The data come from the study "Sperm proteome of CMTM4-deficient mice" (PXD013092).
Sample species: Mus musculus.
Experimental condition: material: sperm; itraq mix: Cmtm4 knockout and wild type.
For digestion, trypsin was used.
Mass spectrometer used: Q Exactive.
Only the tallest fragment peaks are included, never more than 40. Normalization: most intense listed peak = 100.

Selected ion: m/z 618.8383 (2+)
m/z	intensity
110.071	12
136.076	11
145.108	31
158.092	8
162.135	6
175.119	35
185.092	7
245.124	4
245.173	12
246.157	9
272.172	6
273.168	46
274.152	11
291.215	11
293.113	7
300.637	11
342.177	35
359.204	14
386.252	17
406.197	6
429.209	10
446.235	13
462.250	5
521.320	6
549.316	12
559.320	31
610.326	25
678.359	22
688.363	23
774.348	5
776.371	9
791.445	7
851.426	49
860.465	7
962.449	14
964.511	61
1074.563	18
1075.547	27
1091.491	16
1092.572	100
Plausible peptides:
1. [iTRAQ4plex]-QLYELSPSR, 99%
Formula: C52[13C]3H89N14[15N]O17
Calculated monoisotopic mass: 1235.6632 Da
Matched intensity: 66%
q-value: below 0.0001
Residues the ladder does not order: P7-S8
Annotated peaks:
| m/z | ion |
|---|---|
| 175.119 | y1 |
| 359.204 | y3 |
| 446.235 | y4 |
| 559.320 | y5 |
| 688.363 | y6 |
| 851.426 | y7 |
| 964.511 | y8 |
| 273.168 | b1 |
| 386.252 | b2 |
| 549.316 | b3 |
| 678.359 | b4 |
| 791.445 | b5 |
| 158.092 | y1-NH3 |
| 245.124 | y2-NH3 |
| 342.177 | y3-NH3 |
| 429.209 | y4-NH3 |
| 860.465 | b6-H2O |
| 245.173 | a1 |
| 521.320 | a3 |
| 610.326 | p-NH3++ |
| 185.092 | internal-SP |
| 293.113 | internal-YE |
| 406.197 | internal-LYE |
| 136.076 | immonium Y |
| 145.108 | whole tag |